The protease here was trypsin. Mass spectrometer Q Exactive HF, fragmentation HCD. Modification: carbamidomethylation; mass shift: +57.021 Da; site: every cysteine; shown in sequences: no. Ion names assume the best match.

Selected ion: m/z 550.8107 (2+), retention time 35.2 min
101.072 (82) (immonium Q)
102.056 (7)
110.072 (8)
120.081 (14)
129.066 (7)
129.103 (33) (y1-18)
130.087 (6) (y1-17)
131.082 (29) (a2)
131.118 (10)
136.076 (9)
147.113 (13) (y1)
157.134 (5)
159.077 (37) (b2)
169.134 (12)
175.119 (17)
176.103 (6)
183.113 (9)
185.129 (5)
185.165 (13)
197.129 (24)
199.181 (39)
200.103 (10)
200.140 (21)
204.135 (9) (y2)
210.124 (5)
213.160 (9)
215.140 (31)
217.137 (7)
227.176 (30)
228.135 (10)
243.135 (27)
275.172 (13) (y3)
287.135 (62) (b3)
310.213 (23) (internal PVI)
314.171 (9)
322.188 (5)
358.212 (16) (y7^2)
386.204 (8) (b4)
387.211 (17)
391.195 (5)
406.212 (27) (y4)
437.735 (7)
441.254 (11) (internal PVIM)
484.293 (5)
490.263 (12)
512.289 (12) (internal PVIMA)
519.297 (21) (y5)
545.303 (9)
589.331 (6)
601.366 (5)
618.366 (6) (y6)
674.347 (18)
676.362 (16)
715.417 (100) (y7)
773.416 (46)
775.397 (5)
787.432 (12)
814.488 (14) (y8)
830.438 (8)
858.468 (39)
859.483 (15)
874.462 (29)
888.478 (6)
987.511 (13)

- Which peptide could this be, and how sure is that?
  SAQVPVIMAGK [secure, 99%]

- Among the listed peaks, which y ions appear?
  y1, y2, y3, y4, y5, y6, y7 and y8.